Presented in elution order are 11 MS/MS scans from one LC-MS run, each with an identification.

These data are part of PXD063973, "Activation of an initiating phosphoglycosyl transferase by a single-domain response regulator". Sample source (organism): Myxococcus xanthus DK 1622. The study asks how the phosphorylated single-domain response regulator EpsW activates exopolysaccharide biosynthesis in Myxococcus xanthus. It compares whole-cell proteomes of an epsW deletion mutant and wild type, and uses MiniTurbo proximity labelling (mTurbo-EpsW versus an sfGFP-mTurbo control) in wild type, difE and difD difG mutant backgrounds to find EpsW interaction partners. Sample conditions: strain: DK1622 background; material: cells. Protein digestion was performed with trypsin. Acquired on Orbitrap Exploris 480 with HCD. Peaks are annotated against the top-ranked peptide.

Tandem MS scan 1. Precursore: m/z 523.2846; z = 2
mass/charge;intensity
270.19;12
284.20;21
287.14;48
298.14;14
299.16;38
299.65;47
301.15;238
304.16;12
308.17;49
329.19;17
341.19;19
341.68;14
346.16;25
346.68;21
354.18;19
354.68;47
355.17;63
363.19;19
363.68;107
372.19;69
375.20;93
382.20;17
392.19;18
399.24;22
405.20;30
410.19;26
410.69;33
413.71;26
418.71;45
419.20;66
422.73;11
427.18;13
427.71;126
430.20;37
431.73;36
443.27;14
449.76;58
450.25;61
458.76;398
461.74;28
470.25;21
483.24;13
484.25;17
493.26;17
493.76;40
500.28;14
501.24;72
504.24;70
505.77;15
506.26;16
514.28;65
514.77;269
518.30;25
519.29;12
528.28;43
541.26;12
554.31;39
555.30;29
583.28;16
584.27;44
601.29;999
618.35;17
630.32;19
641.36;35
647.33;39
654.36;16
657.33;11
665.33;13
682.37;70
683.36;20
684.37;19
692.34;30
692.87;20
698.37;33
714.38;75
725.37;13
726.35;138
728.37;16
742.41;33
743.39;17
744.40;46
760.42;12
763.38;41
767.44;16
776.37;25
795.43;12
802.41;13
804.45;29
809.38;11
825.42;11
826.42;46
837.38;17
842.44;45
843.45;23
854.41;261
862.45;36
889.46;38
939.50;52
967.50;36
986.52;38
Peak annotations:
- y2, 304.16
- y3, 405.20
- y4, 518.30
- y5, 647.33
- y6, 776.37
- y7, 889.46
- b2, 270.19
- b3, 399.24
- b4, 528.28
- b5, 641.36
- b6, 742.41
- b7++, 449.76
- y2-NH3, 287.14
- y4-H2O, 500.28
- y5-NH3, 630.32
- b6-NH3, 725.37
- b6-NH3++, 363.19
- parent-H2O++, 514.28
- parent-NH3++, 514.77
Candidates, best first:
- RLEELTRE (very strong)
Chemical formula: C43H76N14O16
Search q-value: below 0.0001
Further peaks fit a co-eluting peptide: GDTRAPQQIPEAER [z=3] - y3 375.20, b4 430.20, b5 501.24, y4 504.24, y5 601.29, y6 714.38, b7 726.35, y7 842.44, b8 854.41, b9 967.50

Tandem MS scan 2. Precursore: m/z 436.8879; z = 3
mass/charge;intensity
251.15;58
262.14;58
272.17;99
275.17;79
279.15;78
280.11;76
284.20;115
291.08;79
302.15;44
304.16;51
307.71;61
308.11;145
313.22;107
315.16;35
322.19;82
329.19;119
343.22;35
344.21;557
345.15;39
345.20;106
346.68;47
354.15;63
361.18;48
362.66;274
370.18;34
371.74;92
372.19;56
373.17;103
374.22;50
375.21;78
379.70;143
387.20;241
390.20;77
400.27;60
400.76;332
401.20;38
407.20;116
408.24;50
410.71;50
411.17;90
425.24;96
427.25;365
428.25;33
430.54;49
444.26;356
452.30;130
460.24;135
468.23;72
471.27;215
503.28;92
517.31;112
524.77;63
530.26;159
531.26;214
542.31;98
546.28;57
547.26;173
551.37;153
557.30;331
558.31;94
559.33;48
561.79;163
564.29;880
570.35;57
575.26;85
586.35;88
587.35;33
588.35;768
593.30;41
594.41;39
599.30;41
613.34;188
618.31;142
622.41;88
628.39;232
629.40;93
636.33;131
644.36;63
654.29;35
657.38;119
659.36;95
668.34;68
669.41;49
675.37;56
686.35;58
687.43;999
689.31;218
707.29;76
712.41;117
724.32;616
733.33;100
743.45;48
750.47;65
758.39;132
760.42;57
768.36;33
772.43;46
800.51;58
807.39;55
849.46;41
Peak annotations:
- y3, 374.22
- y4, 471.27
- y5, 542.31
- y6, 613.34
- y7, 712.41
- y8, 849.46
- y8++, 425.24
- y10++, 561.79
- b9++, 468.23
Candidates, best first:
- GEC[+57.0215]IHVAAPQAR (strong)
Chemical formula: C54H89N19O17S
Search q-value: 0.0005
Further peaks fit a co-eluting peptide: RPVVVAQPVEGR [z=3] - y3 361.18, b4 452.30, b5 551.37, y5 557.30, b7 750.47

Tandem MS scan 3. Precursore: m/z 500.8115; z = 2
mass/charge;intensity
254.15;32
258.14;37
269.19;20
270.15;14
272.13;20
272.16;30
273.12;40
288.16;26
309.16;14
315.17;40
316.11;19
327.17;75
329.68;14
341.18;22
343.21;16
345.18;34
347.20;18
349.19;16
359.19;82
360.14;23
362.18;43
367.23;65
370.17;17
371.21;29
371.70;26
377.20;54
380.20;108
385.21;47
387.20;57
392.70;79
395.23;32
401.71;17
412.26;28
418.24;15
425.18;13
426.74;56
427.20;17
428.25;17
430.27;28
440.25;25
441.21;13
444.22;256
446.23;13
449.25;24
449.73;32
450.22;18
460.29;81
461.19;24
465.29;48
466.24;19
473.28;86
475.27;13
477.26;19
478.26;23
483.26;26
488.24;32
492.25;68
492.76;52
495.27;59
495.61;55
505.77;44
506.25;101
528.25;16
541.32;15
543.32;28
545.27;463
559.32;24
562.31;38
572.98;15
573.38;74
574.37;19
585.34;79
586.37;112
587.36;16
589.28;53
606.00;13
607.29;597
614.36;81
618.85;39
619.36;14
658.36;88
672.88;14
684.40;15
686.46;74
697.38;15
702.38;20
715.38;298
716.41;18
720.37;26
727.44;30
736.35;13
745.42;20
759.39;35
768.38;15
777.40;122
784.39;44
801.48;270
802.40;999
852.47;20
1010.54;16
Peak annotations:
- y3, 347.20
- y4, 460.29
- y5, 573.38
- y6, 686.46
- y7, 801.48
- y8++, 465.29
- b3, 315.17
- b4, 428.25
Candidates, best first:
- AKDLILTAR (strong)
Chemical formula: C44H81N13O13
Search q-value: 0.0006
Further peaks fit a co-eluting peptide: SLSGLTGPDR [z=2] - b3 288.16, b4 345.18, y3 387.20, y4 444.22, y5 545.27, y6 658.36, y7 715.38

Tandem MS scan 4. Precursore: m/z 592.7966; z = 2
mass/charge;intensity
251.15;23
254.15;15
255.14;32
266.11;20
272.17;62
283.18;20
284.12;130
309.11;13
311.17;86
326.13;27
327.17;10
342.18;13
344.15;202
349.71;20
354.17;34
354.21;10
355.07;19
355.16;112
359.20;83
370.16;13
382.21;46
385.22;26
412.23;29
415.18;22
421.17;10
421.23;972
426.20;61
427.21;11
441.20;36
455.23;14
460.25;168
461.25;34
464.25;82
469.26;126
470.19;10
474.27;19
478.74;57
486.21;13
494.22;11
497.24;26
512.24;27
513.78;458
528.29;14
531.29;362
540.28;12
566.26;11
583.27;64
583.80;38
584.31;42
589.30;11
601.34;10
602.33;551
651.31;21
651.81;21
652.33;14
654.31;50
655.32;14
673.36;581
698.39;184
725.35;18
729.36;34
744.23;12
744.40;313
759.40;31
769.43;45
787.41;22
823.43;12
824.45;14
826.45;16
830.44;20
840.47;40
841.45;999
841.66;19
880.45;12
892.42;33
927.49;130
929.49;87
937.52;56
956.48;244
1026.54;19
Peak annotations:
- y2, 272.17
- y3, 359.20
- y4, 460.25
- y5, 531.29
- y6, 602.33
- y7, 673.36
- y8, 744.40
- y9, 841.45
- y9++, 421.23
- y10, 956.48
- y10++, 478.74
- b3, 344.15
- b4, 441.20
- b5, 512.24
- b6, 583.27
- b7, 654.31
- y2-NH3, 255.14
- y3-NH3, 342.18
- y6-H2O, 584.31
- y9-H2O++, 412.23
- b3-H2O, 326.13
- b5-H2O, 494.22
- internal DPA, 284.12
- internal PAAA, 311.17
- internal DPAA, 355.16
- internal PAAAA, 382.21
Candidates, best first:
- DLDPAAAATSPR (very strong)
Chemical formula: C49H81N15O19
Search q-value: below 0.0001

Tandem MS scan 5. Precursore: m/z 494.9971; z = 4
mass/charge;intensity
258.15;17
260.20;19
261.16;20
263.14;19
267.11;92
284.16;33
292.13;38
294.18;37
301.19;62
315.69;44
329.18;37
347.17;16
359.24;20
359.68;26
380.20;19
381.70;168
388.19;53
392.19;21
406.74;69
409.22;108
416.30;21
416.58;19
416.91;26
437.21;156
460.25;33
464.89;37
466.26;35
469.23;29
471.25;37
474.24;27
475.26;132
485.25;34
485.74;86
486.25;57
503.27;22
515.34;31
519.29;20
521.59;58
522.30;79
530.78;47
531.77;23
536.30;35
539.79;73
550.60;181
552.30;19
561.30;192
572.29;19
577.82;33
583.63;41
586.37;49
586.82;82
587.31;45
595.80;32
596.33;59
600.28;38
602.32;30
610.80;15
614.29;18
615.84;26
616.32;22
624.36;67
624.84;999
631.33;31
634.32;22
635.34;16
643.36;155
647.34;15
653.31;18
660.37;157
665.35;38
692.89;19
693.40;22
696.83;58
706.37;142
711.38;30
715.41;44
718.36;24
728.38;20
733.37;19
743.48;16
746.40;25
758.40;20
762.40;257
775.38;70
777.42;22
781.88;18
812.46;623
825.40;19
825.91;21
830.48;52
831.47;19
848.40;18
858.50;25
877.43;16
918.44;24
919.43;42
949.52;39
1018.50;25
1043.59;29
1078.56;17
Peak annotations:
- y5++, 315.69
- y8++, 474.24
- y10++, 595.80
- y11++, 653.31
- y12++, 696.83
- y12+++, 464.89
- y14++, 781.88
- y14+++, 521.59
- y15++, 825.40
- y15+++, 550.60
- y16+++, 583.63
- y15++ isotope, 825.91
Candidates, best first:
- EVVSGLSDKDMADADRLR (strong)
Chemical formula: C80H137N25O31S
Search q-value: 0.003

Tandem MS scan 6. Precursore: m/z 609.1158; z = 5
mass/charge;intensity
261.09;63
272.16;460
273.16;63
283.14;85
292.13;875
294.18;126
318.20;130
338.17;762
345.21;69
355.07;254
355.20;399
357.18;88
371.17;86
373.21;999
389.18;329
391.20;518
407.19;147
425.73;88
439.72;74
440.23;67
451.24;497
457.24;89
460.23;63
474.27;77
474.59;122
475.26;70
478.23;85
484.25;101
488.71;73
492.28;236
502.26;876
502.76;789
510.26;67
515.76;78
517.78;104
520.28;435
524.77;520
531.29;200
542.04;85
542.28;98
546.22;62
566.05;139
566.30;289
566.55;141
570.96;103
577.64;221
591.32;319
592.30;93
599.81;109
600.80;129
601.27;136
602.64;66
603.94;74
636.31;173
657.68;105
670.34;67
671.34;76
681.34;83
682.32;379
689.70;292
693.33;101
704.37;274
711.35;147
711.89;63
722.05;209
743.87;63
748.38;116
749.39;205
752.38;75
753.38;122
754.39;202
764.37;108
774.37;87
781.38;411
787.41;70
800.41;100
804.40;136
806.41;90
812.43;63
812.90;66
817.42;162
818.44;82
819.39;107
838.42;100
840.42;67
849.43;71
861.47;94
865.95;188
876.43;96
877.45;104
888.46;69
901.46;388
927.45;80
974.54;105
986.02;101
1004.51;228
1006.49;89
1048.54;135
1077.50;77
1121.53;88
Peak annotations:
- y2, 294.18
- y12+++, 474.59
- y14++, 817.42
- y15++, 865.95
- y15+++, 577.64
- y16++, 901.46
- y19+++, 689.70
- y20+++, 722.05
- y21+++, 754.39
- y22+++, 787.41
- b5, 510.26
- b7, 682.32
- b8, 781.38
- b8++, 391.20
- b9++, 439.72
- b16++, 753.38
- y7-NH3, 849.43
Candidates, best first:
- HASLTGDVPPPPAAPPDVKAEQKDLESFK (strong)
Chemical formula: C136H213N35O44
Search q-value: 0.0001

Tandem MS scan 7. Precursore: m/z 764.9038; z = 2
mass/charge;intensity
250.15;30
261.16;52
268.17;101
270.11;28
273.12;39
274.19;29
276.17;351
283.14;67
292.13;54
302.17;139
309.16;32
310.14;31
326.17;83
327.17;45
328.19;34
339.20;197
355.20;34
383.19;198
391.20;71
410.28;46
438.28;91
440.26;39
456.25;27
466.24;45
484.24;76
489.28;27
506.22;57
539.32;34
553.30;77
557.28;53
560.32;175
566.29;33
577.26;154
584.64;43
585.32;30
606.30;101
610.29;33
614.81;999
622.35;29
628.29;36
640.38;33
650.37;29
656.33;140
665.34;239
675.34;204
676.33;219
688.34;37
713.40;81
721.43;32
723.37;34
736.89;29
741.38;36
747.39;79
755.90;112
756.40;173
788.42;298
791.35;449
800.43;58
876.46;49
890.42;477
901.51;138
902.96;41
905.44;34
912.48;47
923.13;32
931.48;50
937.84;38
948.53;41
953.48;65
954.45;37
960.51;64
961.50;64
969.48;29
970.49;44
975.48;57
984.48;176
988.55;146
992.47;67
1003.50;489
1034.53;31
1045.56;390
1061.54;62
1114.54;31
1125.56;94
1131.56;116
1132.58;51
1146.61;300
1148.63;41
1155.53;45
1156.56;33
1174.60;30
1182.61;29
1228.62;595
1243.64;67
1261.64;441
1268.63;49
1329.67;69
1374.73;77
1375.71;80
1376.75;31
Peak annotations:
- y2, 274.19
- y4, 489.28
- y5, 560.32
- y6, 675.34
- y7, 788.42
- y8, 901.51
- y9, 988.55
- y10, 1045.56
- y11, 1146.61
- y12, 1261.64
- y13, 1374.73
- b3, 268.17
- b4, 383.19
- b5, 484.24
- b7, 628.29
- b8, 741.38
- b10, 969.48
- b3-H2O, 250.15
- b5-H2O, 466.24
- b8-H2O, 723.37
- a4, 355.20
- a5, 456.25
- parent-H2O++, 755.90
- parent-NH3++, 756.40
- internal PID, 326.17
Candidates, best first:
- GPIDTGSLLDANTVR (very strong)
Chemical formula: C64H109N19O24
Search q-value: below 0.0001

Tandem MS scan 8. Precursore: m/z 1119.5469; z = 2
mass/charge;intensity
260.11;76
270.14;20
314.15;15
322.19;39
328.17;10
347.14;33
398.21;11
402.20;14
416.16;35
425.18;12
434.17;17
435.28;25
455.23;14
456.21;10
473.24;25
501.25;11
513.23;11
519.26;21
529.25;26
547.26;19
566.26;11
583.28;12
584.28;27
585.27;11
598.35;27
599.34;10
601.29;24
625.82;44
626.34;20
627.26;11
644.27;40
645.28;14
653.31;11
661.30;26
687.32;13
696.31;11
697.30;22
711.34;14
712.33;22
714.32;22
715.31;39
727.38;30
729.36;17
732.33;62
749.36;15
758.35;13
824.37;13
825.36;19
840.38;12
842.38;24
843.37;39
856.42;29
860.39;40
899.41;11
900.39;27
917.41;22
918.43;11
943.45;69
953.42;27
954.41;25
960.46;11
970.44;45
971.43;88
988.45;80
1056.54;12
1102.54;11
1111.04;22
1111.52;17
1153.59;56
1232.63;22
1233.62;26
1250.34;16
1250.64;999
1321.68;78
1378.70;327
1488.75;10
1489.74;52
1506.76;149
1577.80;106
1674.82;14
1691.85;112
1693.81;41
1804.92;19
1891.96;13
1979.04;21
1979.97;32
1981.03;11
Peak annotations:
- y2, 322.19
- y3, 435.28
- y5, 727.38
- y6, 856.42
- y7, 943.45
- y8, 1056.54
- y9, 1153.59
- y10, 1250.64
- y10++, 625.82
- y11, 1321.68
- y12, 1378.70
- y13, 1506.76
- y14, 1577.80
- y15, 1691.85
- y16, 1804.92
- y17, 1891.96
- b2, 260.11
- b3, 347.14
- b4, 434.17
- b5, 547.26
- b6, 661.30
- b7, 732.33
- b8, 860.39
- b9, 917.41
- b10, 988.45
- y10-H2O, 1232.63
- y10-NH3, 1233.62
- y13-H2O, 1488.75
- y13-NH3, 1489.74
- y15-NH3, 1674.82
- b4-H2O, 416.16
- b5-H2O, 529.25
- b6-NH3, 644.27
- b7-H2O, 714.32
- b7-NH3, 715.31
- b8-H2O, 842.38
- b8-NH3, 843.37
- b9-H2O, 899.41
- b9-NH3, 900.39
- b10-H2O, 970.44
- b10-NH3, 971.43
- a5, 519.26
- a10, 960.46
- parent-NH3++, 1111.04
- internal NAQ, 314.15
- internal SSLN, 402.20
- internal PPLSEE, 653.31
Candidates, best first:
- MQSSLNAQGAPPLSEEYLFR (very strong)
Chemical formula: C98H152N26O32S
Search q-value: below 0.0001

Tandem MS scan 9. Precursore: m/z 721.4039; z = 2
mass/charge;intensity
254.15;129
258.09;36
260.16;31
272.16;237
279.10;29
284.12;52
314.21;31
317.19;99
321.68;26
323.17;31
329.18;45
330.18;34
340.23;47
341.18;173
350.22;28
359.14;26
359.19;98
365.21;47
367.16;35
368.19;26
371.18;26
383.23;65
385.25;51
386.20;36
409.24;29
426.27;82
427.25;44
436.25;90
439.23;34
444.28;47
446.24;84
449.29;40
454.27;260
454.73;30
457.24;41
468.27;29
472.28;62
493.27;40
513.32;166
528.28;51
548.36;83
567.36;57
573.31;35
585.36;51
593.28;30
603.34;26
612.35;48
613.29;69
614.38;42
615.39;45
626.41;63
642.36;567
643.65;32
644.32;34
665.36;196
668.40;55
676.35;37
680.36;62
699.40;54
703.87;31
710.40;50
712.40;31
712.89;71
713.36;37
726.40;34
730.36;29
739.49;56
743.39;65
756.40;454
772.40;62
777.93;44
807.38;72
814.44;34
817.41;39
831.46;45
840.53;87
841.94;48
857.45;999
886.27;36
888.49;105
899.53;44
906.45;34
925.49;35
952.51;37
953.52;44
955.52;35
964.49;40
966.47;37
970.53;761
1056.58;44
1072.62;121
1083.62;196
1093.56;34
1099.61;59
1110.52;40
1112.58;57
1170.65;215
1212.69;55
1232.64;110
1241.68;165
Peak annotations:
- y3, 317.19
- y4, 446.24
- y6, 642.36
- y7, 756.40
- y8, 857.45
- y9, 970.53
- y10, 1083.62
- y11, 1170.65
- y12, 1241.68
- b3, 272.16
- b4, 359.19
- b5, 472.28
- b6, 585.36
- y5-NH3, 528.28
- y9-H2O, 952.51
- b3-H2O, 254.15
- b4-H2O, 341.18
- b5-H2O, 454.27
- b6-H2O, 567.36
- b7-H2O, 668.40
- a5, 444.28
- parent-H2O++, 712.40
- parent-NH3++, 712.89
- internal LTN, 329.18
- internal LASL, 385.25
- y9-H2O isotope, 953.52
Candidates, best first:
- SLASLLTNPVEAAR (very strong)
Chemical formula: C62H108N18O21
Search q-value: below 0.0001

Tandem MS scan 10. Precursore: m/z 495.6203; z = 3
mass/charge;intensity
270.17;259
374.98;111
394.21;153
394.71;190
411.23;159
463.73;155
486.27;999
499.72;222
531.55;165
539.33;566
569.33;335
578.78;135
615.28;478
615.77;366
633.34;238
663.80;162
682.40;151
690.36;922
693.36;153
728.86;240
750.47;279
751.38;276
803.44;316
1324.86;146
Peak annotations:
- y5, 486.27
- y6, 633.34
- y7, 690.36
- y8, 803.44
- b6, 569.33
Candidates, best first:
- LLADVGLLGFPNAGK (strong)
Chemical formula: C69H113N17O19
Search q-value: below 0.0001

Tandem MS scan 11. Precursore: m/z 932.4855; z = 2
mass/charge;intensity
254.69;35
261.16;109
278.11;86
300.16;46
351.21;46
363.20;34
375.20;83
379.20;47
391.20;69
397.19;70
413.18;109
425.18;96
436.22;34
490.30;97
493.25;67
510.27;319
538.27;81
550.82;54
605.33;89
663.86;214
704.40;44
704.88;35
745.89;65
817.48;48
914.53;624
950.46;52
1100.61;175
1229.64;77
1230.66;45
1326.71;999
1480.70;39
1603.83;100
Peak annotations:
- y4, 490.30
- y5, 605.33
- y6, 704.40
- y7, 817.48
- y8, 914.53
- y9, 1100.61
- y9++, 550.82
- y10, 1229.64
- y11, 1326.71
- y11++, 663.86
- y14, 1603.83
- b2, 261.16
- b4, 375.20
- b5, 538.27
- b8, 950.46
- a5, 510.27
- internal GGY, 278.11
- internal LGGY, 391.20
- internal PEW, 413.18
Candidates, best first:
- FLGGYPEWPLVDTTLR (very strong)
Chemical formula: C89H130N20O24
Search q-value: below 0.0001